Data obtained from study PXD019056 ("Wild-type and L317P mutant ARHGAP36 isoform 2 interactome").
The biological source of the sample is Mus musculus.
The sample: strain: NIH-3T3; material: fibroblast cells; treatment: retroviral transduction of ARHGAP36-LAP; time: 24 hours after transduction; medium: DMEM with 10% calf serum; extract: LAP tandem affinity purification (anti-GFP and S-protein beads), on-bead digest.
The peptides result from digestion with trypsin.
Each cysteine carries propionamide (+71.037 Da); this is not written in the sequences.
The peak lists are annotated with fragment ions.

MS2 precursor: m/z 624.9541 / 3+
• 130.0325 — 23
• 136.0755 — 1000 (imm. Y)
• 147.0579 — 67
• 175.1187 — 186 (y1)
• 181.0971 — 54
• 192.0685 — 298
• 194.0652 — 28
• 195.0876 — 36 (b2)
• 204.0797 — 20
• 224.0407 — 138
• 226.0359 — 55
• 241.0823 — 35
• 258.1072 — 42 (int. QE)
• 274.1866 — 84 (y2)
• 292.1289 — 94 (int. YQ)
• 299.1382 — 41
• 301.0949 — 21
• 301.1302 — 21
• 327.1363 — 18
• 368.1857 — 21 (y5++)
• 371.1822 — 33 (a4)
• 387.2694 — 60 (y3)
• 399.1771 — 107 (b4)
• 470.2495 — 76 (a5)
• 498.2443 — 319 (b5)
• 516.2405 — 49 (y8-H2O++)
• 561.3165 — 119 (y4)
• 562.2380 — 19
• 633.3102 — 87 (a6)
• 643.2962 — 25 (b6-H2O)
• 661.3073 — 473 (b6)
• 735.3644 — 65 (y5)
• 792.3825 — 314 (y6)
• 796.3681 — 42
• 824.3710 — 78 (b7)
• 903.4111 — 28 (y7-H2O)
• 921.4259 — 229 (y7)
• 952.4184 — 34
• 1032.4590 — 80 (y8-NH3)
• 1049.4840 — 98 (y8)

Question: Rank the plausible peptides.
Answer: HGGFVYYQEGCCLVR 0.99